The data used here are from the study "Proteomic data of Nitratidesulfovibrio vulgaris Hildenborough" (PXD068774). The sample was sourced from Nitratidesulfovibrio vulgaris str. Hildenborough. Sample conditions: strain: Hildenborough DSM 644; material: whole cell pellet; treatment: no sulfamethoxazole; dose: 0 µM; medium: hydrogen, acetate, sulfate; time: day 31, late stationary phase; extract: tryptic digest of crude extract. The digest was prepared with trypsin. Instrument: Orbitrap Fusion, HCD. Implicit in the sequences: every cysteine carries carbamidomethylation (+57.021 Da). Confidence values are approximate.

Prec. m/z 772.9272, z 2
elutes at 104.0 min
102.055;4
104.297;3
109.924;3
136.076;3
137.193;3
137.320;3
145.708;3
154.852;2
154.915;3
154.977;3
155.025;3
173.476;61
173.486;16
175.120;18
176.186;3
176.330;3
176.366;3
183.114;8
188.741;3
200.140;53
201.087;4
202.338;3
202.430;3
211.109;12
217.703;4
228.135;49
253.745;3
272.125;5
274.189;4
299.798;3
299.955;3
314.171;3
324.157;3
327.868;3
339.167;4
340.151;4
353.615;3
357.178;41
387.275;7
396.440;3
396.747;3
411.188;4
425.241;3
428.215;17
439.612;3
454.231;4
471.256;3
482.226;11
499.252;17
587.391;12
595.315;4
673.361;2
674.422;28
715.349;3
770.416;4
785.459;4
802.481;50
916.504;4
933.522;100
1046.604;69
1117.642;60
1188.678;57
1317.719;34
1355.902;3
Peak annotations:
ion	m/z
y_1	175.12
y_2	274.19
y_3	387.28
y_5	587.39
y_6	674.42
y_7	802.48
y_8	933.52
y_9	1046.60
y_10	1117.64
y_11	1188.68
y_12	1317.72
b_2	228.14
b_3	357.18
b_4	428.22
b_5	499.25
y_7-NH3	785.46
b_2-NH3	211.11
b_3-H2O	339.17
b_3-NH3	340.15
b_4-NH3	411.19
b_5-NH3	482.23
b_6-NH3	595.32
a_2	200.14
a_5	471.26
int. EA	201.09
int. EAA	272.13
int. LEA	314.17
E immonium	102.06
Interpretation: NLEAALMQSSILVR
P(correct): 99%
Precursor mass error: +0.4 ppm
Intensity explained: 79%
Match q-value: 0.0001
Organism: Nitratidesulfovibrio vulgaris
Residues whose order the peaks leave open: N1-L2, S10-I11